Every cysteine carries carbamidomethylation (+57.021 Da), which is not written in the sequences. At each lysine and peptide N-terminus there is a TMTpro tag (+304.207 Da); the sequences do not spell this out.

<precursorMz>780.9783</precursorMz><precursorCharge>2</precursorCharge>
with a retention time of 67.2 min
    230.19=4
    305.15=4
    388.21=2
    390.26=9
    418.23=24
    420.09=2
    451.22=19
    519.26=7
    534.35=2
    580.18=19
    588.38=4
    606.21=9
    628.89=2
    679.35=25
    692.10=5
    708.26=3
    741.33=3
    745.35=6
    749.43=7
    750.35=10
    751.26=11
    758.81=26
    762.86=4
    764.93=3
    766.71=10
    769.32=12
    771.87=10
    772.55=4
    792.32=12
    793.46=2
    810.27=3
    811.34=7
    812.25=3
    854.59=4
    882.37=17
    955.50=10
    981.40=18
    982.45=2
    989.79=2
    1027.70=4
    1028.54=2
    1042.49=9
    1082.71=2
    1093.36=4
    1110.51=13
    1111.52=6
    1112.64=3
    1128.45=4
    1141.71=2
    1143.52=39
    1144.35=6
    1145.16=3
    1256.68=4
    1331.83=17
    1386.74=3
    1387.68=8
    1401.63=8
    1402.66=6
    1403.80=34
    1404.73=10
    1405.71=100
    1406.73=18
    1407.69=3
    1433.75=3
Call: ITSYIVEK
Confidence: 99%
Modifications: only the fixed ones | Mass error: +0.0 ppm | Bonds covered: 7 of 7 | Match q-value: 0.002 | Source protein: Titin (TTN, Q8WZ42) | Position in protein: 22315-22322 | Species: Homo sapiens | Order not shown by the fragments: none
What each peak is:
m/z 390.26: a1
m/z 418.23: b1
m/z 451.22: y1
m/z 519.26: b2
m/z 580.18: y2
m/z 588.38: b3-H2O
m/z 606.21: b3
m/z 679.35: y3
m/z 741.33: a4
m/z 751.26: b4-H2O
m/z 769.32: b4
m/z 771.87: precursor-H2O^2
m/z 792.32: y4
m/z 793.46: y4 M+1
m/z 882.37: b5
m/z 955.50: y5
m/z 981.40: b6
m/z 982.45: b6 M+1
m/z 1042.49: y6
m/z 1110.51: b7
m/z 1111.52: b7 M+1
m/z 1143.52: y7
m/z 1144.35: y7 M+1

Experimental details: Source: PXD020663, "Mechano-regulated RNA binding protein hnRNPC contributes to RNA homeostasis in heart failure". Sample species: Homo sapiens. The study asks how extracellular matrix remodelling in heart failure changes the RNA-binding protein hnRNPC, its localisation to the sarcomeric Z-disk, and alternative splicing. The proteomics part uses hnRNPC immunoprecipitation and TMT-labelled quantitative proteomics. The digesting enzyme was trypsin. Tandem mass spectra were obtained on Orbitrap Fusion Lumos by means of CID fragmentation. MS2 resolution: low (0.5 m/z tolerance).